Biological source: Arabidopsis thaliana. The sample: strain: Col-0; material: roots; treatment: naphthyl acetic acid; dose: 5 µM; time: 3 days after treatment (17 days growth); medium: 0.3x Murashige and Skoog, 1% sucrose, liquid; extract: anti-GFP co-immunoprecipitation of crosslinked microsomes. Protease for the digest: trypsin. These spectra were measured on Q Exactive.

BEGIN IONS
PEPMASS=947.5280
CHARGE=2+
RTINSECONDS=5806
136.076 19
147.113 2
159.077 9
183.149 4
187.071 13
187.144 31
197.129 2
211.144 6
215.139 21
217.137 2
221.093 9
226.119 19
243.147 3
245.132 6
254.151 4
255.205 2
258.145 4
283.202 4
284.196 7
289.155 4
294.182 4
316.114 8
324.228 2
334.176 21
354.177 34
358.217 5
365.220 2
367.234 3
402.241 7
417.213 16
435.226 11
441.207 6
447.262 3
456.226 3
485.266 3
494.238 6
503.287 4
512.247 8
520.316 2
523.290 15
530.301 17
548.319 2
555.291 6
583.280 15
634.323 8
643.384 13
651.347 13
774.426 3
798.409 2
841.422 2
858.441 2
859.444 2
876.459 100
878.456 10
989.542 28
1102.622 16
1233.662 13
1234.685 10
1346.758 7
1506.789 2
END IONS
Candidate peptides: {"TLYGLLMLLPQQSAAFK": "99%"}
Modifications: none
Elemental formula: C89H144N20O23S
Calculated mass: 1893.0434 Da
Precursor error: -1.0 ppm
Explained intensity: 83%
Backbone bonds with an ion: 12 of 16
Fragment matches: 147.113: y_1 +K; 294.182: y_2 +F; 365.220: y_3 +A; 523.290: y_5 +SA; 651.347: y_6 +Q; 876.459: y_8 +PQ; 989.542: y_9 +L; 1102.622: y_10 +L; 1233.662: y_11 +M; 1346.758: y_12 +L; 215.139: b_2 +TL; 435.226: b_4 +YG; 634.323: y_6-NH3; 858.441: y_8-H2O; 197.129: b_2-H2O; 417.213: b_4-H2O; 530.301: b_5-H2O; 643.384: b_6-H2O; 774.426: b_7-H2O; 187.144: a_2; 159.077: SA internal; 183.149: LP-CO internal; 211.144: LP internal; 217.137: LM-CO internal; 221.093: YG internal; 226.119: PQ internal; 245.132: LM internal; 284.196: GLL internal; 324.228: LLP internal; 334.176: LYG internal; 354.177: PQQ internal; 358.217: LLM internal; 441.207: PQQS internal; 447.262: LYGL internal; 512.247: PQQSA internal; 583.280: PQQSAA internal; 136.076: immonium Y; 859.444: y_8-H2O isotope